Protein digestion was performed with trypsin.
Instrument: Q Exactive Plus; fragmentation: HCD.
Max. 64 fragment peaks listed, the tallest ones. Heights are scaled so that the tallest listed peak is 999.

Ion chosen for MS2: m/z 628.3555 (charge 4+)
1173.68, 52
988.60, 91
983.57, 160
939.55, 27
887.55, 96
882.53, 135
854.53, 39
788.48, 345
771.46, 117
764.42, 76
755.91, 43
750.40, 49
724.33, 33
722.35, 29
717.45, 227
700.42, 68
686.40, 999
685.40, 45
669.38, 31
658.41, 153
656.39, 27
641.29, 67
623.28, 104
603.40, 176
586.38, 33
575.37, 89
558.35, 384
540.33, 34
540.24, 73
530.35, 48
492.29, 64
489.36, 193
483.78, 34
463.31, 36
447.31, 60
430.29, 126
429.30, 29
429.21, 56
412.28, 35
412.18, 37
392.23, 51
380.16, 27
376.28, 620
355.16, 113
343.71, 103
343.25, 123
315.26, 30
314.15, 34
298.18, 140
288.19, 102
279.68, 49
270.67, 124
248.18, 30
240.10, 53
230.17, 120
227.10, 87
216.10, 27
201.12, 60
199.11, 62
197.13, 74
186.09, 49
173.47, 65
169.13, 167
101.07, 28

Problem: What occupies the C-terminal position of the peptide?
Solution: Lysine, i.e. K.

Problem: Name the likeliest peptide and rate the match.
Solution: [+229.1629]-ISQQPVTPEQGQTVANNIK[+229.1629]
Match probability: 99%

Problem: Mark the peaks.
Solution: b4 (686.40), y1 (376.28), b3 (558.35), y5 (788.48), y4 (717.45), y2 (489.36), y3 (603.40), int PV-CO (169.13), b7 (983.57), a4 (658.41), int PVT (298.18), b6 (882.53), b2 (430.29), b1 (343.25), intact tag (230.17), y5-NH3 (771.46), int PEQ (355.16), y6 (887.55), y7 (988.60), int PE (227.10), y12++ (764.42), int PV (197.13), int PEQGQ (540.24), y4-NH3 (700.42), int PEQGQT (641.29), int TP (199.11), int VT (201.12), y9 (1173.68), int QG (186.09), a3 (530.35), y12-NH3++ (755.91), a6 (854.53), int PEQG (412.18), b2-H2O (412.28), b3-H2O (540.33), int QGQ (314.15), y3-NH3 (586.38), b4-NH3 (669.38), a1 (315.26), imm Q (101.07), int SQ (216.10)

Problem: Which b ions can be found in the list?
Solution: b1, b2, b3, b4, b6 and b7.

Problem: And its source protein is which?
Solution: GTP-binding protein rho1-like protein (CTHT_0013650, G0S1H8, Chaetomium thermophilum), residues 135 to 153.